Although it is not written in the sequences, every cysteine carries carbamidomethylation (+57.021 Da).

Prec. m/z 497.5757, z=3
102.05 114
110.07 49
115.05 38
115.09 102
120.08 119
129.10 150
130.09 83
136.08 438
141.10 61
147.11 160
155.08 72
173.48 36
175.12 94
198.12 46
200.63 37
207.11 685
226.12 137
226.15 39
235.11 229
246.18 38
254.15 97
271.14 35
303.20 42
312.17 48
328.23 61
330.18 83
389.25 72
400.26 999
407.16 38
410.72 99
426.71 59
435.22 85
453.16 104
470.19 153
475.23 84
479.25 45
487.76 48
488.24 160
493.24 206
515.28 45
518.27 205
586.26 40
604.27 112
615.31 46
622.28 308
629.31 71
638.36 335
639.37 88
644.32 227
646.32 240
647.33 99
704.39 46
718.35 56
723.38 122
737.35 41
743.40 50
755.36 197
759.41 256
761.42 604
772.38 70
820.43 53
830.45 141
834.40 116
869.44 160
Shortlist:
  K[GG]SYEPQEDPGVK - 99%
Formula: C64H99N17O24 | Error: +0.3 ppm | Bond coverage: 10 of 11 | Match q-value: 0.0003 | Protein match: Transaldolase (Taldo1, Q93092) | Observed mass: 1489.705 Da
Identified fragments: 102.05 = immonium E | 129.10 = y1-18 | 130.09 = y1-17 | 136.08 = immonium Y | 147.11 = y1 | 200.63 = y4^2 | 246.18 = y2 | 254.15 = int PGV | 303.20 = y3 | 312.17 = b2-18 | 330.18 = b2 | 400.26 = y4 | 426.71 = y8-17^2 | 435.22 = y8^2 | 470.19 = int PQED | 475.23 = b3-18 | 493.24 = b3 | 515.28 = y5 | 604.27 = b4-18 | 622.28 = b4 | 644.32 = y6 | 755.36 = y7-17 | 772.38 = y7 | 869.44 = y8

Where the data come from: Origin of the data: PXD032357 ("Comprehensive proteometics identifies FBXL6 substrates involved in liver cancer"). Sampled organism(s): Mus musculus. Experimental condition: material: liver tissue; health: normal tissue. Enzyme used for proteolysis: trypsin. Data were collected with HCD fragmentation on Orbitrap Fusion.